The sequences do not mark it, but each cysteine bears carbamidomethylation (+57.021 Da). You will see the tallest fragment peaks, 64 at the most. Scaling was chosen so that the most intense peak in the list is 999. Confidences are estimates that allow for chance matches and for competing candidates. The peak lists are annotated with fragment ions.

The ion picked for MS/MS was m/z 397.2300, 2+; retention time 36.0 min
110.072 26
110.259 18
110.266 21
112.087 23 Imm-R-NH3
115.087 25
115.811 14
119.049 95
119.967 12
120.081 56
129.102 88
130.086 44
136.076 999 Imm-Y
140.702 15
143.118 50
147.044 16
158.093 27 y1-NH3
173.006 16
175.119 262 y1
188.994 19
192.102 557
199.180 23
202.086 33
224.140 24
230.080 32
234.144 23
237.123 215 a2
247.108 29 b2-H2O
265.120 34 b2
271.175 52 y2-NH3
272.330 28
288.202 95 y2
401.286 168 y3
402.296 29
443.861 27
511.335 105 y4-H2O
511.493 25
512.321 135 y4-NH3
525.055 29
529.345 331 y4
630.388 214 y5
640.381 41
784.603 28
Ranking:
  YTQLLR, probability 98%
Monoisotopic mass: 792.4494 Da | Precursor mass error: -5.0 ppm | Bond coverage: 5 of 5 | Measured neutral mass: 792.445 Da | Residues whose order the peaks leave open: none

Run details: Sample source (organism): Homo sapiens. MS2 fragmentation method: HCD.